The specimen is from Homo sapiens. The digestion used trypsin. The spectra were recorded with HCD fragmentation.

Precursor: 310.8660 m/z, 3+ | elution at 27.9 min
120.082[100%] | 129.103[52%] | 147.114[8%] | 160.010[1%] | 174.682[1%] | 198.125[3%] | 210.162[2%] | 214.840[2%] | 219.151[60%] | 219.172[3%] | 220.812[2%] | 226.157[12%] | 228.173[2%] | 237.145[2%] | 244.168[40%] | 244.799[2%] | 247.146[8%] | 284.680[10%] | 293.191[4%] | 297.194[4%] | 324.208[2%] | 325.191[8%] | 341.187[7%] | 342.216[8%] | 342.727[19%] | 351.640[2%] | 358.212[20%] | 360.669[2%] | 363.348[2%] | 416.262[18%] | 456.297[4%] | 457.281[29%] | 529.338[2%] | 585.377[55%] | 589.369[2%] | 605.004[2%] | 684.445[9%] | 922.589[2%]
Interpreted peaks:
y1	147.114
y2	244.168
y3	358.212
y4	457.281
y5	585.377
y5^2+	293.191
y6	684.445
y6^2+	342.727
y7^2+	416.262
b2	247.146
y1-H2O	129.103
y2-H2O	226.157
y3-NH3	341.187
y5-NH3^2+	284.680
b4-H2O	456.297
a2	219.151
int VK	228.173
int KVN	342.216
Imm-F	120.082
Candidate: VFVKVNPK, very high
Modified residues: none; Elemental formula: C45H75N11O10; Source protein: Ketosamine-3-kinase (FN3KRP, Q9HA64); Species: Homo sapiens; Measured neutral mass: 929.576 Da; Stretches of unproven order: none